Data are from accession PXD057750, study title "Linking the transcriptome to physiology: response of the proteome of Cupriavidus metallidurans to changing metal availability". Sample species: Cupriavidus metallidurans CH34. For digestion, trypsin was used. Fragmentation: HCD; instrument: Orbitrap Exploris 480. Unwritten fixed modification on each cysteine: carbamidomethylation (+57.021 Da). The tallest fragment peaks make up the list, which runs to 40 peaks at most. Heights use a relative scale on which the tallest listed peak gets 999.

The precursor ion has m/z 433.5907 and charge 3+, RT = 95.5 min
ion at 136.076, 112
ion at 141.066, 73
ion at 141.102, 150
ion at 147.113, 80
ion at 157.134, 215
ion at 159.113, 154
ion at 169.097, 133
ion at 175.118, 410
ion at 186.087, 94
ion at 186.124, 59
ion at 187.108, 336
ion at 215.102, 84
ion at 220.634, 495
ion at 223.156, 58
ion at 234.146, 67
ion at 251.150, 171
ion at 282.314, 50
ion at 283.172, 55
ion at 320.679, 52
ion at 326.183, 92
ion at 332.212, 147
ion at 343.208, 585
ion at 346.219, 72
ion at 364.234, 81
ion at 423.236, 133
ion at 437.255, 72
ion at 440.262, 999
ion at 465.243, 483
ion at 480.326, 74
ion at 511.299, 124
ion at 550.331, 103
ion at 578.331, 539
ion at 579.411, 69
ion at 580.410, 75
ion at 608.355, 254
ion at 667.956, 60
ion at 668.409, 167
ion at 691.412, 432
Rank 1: DVLHLLPAPPAR (confidence 99%)
Mods: none | Elemental formula: C60H99N17O15 | Precursor mass error: -0.3 ppm | Explained intensity: 76% | Cleavages seen: 8 of 11 | Source protein: Uncharacterized protein (Rmet_1780, Q1LMG7) | Residues: 31-42 | Organism: Cupriavidus metallidurans
Peak assignments:
ion at 136.076, 112 <unassigned>
ion at 141.066, 73 <unassigned>
ion at 141.102, 150 <int. PA-CO>
ion at 147.113, 80 <unassigned>
ion at 157.134, 215 <unassigned>
ion at 159.113, 154 <unassigned>
ion at 169.097, 133 <int. PA>
ion at 175.118, 410 <y1+>
ion at 186.087, 94 <unassigned>
ion at 186.124, 59 <unassigned>
ion at 187.108, 336 <a2+>
ion at 215.102, 84 <b2+>
ion at 220.634, 495 <y4++>
ion at 223.156, 58 <int. LH-CO>
ion at 234.146, 67 <unassigned>
ion at 251.150, 171 <int. LH>
ion at 282.314, 50 <unassigned>
ion at 283.172, 55 <unassigned>
ion at 320.679, 52 <unassigned>
ion at 326.183, 92 <y3-NH3+>
ion at 332.212, 147 <unassigned>
ion at 343.208, 585 <y3+>
ion at 346.219, 72 <unassigned>
ion at 364.234, 81 <int. LHL>
ion at 423.236, 133 <y4-NH3+>
ion at 437.255, 72 <unassigned>
ion at 440.262, 999 <y4+>
ion at 465.243, 483 <b4+>
ion at 480.326, 74 <unassigned>
ion at 511.299, 124 <y5+>
ion at 550.331, 103 <a5+>
ion at 578.331, 539 <b5+>
ion at 579.411, 69 <unassigned>
ion at 580.410, 75 <unassigned>
ion at 608.355, 254 <y6+>
ion at 667.956, 60 <unassigned>
ion at 668.409, 167 <unassigned>
ion at 691.412, 432 <b6+>